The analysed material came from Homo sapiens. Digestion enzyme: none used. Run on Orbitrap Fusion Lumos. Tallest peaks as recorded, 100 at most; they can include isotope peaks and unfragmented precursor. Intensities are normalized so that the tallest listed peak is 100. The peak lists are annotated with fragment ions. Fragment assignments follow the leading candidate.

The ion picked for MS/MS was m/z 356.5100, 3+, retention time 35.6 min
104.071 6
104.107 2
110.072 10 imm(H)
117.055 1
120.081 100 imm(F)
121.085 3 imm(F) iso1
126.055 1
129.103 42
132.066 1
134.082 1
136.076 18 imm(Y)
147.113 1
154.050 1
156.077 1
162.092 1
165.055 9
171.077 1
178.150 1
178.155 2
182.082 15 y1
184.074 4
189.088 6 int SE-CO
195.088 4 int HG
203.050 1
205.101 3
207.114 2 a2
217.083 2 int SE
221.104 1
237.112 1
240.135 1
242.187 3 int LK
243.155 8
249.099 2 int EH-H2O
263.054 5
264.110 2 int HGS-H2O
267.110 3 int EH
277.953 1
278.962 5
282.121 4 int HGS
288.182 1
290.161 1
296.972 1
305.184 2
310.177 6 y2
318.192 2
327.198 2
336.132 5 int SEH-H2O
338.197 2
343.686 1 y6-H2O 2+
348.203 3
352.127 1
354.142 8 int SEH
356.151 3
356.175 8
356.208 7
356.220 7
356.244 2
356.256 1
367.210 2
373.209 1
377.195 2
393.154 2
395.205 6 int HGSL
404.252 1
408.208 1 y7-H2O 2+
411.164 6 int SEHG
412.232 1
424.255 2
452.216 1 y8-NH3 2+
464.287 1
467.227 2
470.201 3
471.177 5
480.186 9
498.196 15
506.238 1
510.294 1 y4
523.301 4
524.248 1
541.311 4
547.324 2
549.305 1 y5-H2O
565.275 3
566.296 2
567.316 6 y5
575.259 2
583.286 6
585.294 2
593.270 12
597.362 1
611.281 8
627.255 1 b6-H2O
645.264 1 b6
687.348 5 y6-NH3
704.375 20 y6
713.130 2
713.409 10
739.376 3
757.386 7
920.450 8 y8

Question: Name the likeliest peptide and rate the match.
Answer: FSEHGSLKY
Probability: 99%

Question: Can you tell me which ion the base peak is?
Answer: You are looking at imm(F) at m/z 120.081, which corresponds to the immonium ion of phenylalanine.

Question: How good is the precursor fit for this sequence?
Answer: By calculation the m/z is 356.5101, which means an error of -0.2 ppm.

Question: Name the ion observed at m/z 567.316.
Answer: At m/z 567.316 the ion is y5, which denotes the last 5 residues (GSLKY), charge 1+.

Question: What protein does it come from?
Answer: Delta-1-pyrroline-5-carboxylate synthase (ALDH18A1, P54886), residues 774 to 782.